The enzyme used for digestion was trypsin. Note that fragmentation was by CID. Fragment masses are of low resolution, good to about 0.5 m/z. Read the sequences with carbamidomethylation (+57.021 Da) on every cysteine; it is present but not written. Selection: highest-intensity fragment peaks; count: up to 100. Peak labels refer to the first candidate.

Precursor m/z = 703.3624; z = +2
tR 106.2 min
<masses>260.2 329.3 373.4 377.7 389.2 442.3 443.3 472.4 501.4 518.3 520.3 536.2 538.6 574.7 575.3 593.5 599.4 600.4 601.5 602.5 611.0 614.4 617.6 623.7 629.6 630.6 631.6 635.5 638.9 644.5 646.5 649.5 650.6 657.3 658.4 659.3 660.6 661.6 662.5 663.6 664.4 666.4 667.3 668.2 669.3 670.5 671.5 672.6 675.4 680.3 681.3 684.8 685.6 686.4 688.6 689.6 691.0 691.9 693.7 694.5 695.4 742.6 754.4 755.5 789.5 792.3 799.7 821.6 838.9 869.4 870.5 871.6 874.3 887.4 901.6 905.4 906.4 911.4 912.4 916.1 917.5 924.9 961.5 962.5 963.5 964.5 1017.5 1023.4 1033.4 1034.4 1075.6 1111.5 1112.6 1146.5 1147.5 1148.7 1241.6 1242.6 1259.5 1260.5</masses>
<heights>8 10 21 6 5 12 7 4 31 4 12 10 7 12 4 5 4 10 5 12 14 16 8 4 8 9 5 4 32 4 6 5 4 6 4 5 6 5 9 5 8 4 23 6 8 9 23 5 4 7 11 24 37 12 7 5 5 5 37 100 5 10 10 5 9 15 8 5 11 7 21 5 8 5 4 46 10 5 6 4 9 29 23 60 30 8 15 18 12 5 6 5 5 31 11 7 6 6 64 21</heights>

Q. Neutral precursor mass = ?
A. By the relation M = (m/z − 1.00728) × 2, M is 1404.710 Da.

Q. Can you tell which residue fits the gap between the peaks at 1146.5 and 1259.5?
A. The peaks are 113.0 apart, matching leucine or isoleucine (L/I) with residue mass 113.1.

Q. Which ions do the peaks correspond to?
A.
mz,ion
260.2,y2 +LK
373.4,y3 +L
501.4,y4 +Q
614.4,y5 +L
742.6,y6 +Q
870.5,y7 +Q
1017.5,y8 +M(+15.99)
638.9,y10^2 +QM
389.2,b3 +(+42.01)-SQM
536.2,b4 +M(+15.99)
664.4,b5 +Q
792.3,b6 +Q
905.4,b7 +L
1033.4,b8 +Q
1146.5,b9 +L
1259.5,b10 +L
518.3,b4-18
887.4,b7-18
1241.6,b10-18
1242.6,b10-17
694.5,precursor-18^2
871.6,y7+i
906.4,b7+i
1034.4,b8+i
1147.5,b9+i
1260.5,b10+i

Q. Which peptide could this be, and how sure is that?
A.
- (+42.01)-SQMM(+15.99)QQLQLLK: confident

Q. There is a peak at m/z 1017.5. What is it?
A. The annotation at m/z 1017.5 is y8, which stands for the last 8 residues (MQQLQLLK), charge 1+.

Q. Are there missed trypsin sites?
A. None present.

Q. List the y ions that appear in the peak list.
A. y2, y3, y4, y5, y6, y7, y8 and y10.